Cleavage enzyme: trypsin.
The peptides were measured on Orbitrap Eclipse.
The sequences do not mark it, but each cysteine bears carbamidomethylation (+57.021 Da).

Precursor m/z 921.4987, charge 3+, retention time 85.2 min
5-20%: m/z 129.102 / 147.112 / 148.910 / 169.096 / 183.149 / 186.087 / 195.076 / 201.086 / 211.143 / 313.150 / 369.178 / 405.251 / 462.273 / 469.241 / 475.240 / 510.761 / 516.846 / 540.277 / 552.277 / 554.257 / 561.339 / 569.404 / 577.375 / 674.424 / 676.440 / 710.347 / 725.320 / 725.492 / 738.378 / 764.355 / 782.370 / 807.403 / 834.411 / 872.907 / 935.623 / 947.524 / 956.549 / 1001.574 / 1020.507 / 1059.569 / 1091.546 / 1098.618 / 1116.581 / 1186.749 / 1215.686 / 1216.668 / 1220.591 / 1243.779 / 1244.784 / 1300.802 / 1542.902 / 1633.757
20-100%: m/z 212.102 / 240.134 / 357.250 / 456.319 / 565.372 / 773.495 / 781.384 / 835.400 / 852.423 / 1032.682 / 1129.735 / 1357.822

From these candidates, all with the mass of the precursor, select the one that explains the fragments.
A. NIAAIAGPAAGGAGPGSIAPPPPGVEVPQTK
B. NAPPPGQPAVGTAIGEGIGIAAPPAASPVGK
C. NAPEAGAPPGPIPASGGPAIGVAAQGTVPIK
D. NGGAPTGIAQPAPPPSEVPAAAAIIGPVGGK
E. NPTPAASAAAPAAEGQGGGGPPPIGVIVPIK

The answer is E. b and y ions matched in the spectrum: 1 for A, 2 for B, 4 for C, 2 for D and 25 for E.

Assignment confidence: 0.98
Fragment ions: 129.102 (y1-H2O), 147.112 (y1), 169.096 (internal-PA), 183.149 (internal-PI-CO), 186.087 (internal-GQ), 195.076 (b2-NH3), 201.086 (internal-AE), 211.143 (internal-PI), 212.102 (b2), 240.134 (internal-PAA), 313.150 (b3), 357.250 (y3), 369.178 (internal-PAAE), 405.251 (internal-PPPI), 456.319 (y4), 462.273 (internal-PPPIG), 469.241 (internal-PAASAA), 516.846 (y10++), 552.277 (b6), 554.257 (internal-PAAEGQ), 561.339 (internal-PPPIGV), 565.372 (y11++), 569.404 (y5), 577.375 (internal-PPIGVI), 710.347 (b8), 725.492 (y7), 764.355 (b9-NH3), 781.384 (b9), 834.411 (b10-H2O), 835.400 (b10-NH3), 852.423 (b10), 935.623 (y9), 947.524 (y21-NH3++), 1020.507 (b12), 1032.682 (y10), 1091.546 (b13), 1129.735 (y11), 1186.749 (y12), 1216.668 (y28-H2O++), 1220.591 (b14), 1243.779 (y13), 1244.784 (y13 13C), 1300.802 (y14), 1357.822 (y15), 1542.902 (y17), 1633.757 (b20)